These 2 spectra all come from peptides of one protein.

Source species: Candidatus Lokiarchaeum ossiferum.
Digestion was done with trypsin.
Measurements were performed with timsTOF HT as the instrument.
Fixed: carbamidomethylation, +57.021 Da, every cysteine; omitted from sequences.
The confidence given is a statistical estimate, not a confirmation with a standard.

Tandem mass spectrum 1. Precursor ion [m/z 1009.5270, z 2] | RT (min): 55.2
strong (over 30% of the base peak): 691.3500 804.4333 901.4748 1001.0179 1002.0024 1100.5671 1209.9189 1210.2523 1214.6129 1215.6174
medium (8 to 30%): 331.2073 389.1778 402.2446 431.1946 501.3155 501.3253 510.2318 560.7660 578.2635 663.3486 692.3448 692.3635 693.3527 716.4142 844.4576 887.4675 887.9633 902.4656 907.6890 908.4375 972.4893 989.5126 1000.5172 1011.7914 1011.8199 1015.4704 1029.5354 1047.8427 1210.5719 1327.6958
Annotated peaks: 331.2073 y3 +GVR; 402.2446 y4 +A; 501.3155 y5 +V; 844.4576 y8 +EDV; 901.4748 y9 +G; 1029.5354 y10 +Q; 1100.5671 y11 +A; 1214.6129 y12 +N; 1327.6958 y13 +I; 887.4675 y17 2+; 431.1946 b4; 578.2635 b5 +F; 691.3500 b6 +L; 804.4333 b7 +I; 989.5126 b9 +NA; 972.4893 b9-NH3; 1000.5172 parent-H2O 2+; 1001.0179 parent-NH3 2+; 887.9633 y17 2+ 13C; 1215.6174 y12 13C
Leading candidate: IMGEFLINAQGEDVVAGVR
Posterior probability: 99%

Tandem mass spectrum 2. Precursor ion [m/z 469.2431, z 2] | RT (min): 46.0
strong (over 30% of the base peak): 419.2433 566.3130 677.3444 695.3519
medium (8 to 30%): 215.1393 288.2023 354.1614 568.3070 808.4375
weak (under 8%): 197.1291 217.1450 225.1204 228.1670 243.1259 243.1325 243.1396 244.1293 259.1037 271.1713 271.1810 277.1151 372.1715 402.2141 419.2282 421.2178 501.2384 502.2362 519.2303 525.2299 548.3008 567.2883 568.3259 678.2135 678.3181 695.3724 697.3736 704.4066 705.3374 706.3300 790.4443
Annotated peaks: 288.2023 y2 +IR; 419.2433 y3 +M; 566.3130 y4 +F; 695.3519 y5 +E; 808.4375 y6 +L; 243.1325 b2 +EL; 372.1715 b3 +E; 402.2141 y3-NH3; 548.3008 y4-H2O; 677.3444 y5-H2O; 678.3181 y5-NH3; 225.1204 b2-H2O; 354.1614 b3-H2O; 501.2384 b4-H2O; 215.1393 a2; 277.1151 internal-EF
Leading candidate: ELEFMIR
Posterior probability: 99%

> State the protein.
pyruvate, phosphate dikinase (NEF87_001511, A0ABY6HRP1).

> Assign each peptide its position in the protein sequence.
IMGEFLINAQGEDVVAGVR (272-290), ELEFMIR (655-661).

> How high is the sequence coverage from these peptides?
Coverage by residue: 26 of 894 (3%).